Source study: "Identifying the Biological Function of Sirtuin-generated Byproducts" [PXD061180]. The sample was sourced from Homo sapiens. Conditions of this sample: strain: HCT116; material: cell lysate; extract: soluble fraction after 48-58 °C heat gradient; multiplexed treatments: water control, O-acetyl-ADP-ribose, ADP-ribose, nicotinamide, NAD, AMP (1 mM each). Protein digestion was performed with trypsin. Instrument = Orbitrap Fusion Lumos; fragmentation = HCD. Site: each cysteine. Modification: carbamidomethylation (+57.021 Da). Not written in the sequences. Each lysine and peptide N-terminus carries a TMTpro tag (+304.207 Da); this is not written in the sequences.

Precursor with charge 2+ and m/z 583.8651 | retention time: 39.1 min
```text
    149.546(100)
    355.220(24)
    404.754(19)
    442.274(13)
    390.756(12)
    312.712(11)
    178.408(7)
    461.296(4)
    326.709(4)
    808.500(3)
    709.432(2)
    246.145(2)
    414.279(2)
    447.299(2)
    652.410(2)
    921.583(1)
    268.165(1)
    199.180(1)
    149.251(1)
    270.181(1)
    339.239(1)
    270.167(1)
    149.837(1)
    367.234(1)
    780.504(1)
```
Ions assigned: b(4)++ (355.220) | b(5)++ (404.754) | b(1) (442.274) | b(6)++ (461.296) | b(5) (808.500) | b(4) (709.432) | y(2) (246.145) | a(1) (414.279) | b(3) (652.410) | b(6) (921.583) | internal PIG (268.165) | internal IGV (270.181) | internal PIGV (367.234) | a(5) (780.504)
Likeliest peptide: HPIGVLLN [very strong]
Modifications: only the fixed ones; Formula: C48[13C]7H92N12[15N]2O13; Calculated mass: 1165.7144 Da; Precursor error: +1.1 ppm; Matched intensity: 36%; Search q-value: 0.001; Protein: Protein MEMO1 (MEMO1, Q9Y316); Specificity: one end was not made by the enzyme; Order not fixed by the main ion series: P2-I3, L7-N8